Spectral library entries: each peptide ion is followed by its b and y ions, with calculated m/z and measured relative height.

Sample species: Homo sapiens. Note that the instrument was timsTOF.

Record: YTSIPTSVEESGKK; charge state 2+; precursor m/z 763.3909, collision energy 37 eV
BEGIN PEAKS
352.150   65 b3
465.234   47 b4
562.287   39 b5
677.346   60 y6
776.415   91 y7
863.447   49 y8
964.495   59 y9
1061.547   34 y10
1194.552   100 b11
1261.663   54 y12
END PEAKS

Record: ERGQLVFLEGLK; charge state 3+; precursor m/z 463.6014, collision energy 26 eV
BEGIN PEAKS
317.218   80 y3
446.261   31 y4
471.231   100 b4
559.345   36 y5
584.315   71 b5
683.383   68 b6
706.413   27 y6
805.482   40 y7
830.452   84 b7
END PEAKS

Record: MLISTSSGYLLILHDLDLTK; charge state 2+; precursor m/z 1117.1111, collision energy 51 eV
BEGIN PEAKS
245.132   40 b2
954.525   100 y8
1166.613   42 b11
1180.694   95 y10
1279.697   65 b12
1293.778   68 y11
END PEAKS

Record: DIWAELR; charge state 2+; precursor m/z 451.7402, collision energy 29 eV
BEGIN PEAKS
288.203   9 y2
415.198   6 b3
417.246   25 y3
486.235   9 b4
488.283   65 y4
674.362   100 y5
787.446   5 y6
END PEAKS